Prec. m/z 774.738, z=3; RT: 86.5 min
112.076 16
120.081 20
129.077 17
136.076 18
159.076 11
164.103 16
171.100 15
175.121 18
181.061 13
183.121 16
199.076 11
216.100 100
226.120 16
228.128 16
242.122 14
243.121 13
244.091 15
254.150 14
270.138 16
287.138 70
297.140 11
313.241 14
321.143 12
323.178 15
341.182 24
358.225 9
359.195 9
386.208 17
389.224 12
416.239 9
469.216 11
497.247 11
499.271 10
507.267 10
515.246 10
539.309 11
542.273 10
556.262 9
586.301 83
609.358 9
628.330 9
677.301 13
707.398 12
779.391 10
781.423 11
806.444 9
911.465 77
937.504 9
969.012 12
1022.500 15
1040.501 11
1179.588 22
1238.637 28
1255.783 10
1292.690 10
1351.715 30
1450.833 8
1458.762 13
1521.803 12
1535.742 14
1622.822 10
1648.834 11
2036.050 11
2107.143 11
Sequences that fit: {"TNAVISALNELREPLDTFYR": "90%"}
PTMs: none
Monoisotopic mass: 2321.2016 Da
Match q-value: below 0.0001
Observed mass: 2321.192 Da
Residues whose order the peaks leave open: T1-N2, I5-R12, P14-D16, T17-Y19
Ions assigned: 120.081 is imm(F), 136.076 is imm(Y), 159.076 is int(SA), 175.121 is y1, 199.076 is b2-NH3, 216.100 is b2, 287.138 is b3, 386.208 is b4, 586.301 is y4, 911.465 is y7, 969.012 is y16²⁺, 1022.500 is y8-H2O, 1040.501 is y8, 1179.588 is y9-NH3, 1292.690 is y10-NH3, 1535.742 is y12-NH3, 1648.834 is y13-NH3, 2036.050 is y17, 2107.143 is y18

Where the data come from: Sample: Corynebacterium glutamicum ATCC 13032. Conditions of this sample: strain: ATCC 13032; genotype: wild type; material: cells; medium: glucose minimal medium; time: late exponential phase; treatment: regular iron; dose: 36 µM iron. Protease for the digest: trypsin. Note that the instrument was TripleTOF 6600.